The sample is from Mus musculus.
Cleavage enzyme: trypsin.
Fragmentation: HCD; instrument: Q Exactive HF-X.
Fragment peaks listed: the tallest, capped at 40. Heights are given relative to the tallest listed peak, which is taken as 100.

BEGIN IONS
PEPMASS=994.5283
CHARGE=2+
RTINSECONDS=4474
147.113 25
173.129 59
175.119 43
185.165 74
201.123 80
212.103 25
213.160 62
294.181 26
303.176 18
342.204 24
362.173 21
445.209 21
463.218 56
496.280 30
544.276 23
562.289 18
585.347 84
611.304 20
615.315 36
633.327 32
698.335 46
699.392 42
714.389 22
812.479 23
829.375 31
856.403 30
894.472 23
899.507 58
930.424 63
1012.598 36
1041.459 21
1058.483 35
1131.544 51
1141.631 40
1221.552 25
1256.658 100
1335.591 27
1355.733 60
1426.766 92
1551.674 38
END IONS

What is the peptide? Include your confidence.
TVFDVAVDELSLNPGKQR
Reliability: confident, 99%
Other contenders: none

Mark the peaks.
[(173.129, "a2"), (175.119, "y1"), (201.123, "b2"), (212.103, "NP internal"), (303.176, "y2"), (362.173, "VFD internal"), (445.209, "b4-H2O"), (463.218, "b4"), (544.276, "b5-H2O"), (562.289, "b5"), (585.347, "y5"), (615.315, "b6-H2O"), (633.327, "b6"), (699.392, "y6"), (714.389, "b7-H2O"), (812.479, "y7"), (894.472, "y16 2+"), (899.507, "y8"), (1012.598, "y9"), (1141.631, "y10"), (1256.658, "y11"), (1355.733, "y12"), (1426.766, "y13")]

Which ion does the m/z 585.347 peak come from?
The ion observed at m/z 585.347 is y5. It represents the last 5 residues (PGKQR), charge 1+.

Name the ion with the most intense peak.
The m/z 1256.658 peak is y11, meaning the last 11 residues (DELSLNPGKQR), charge 1+.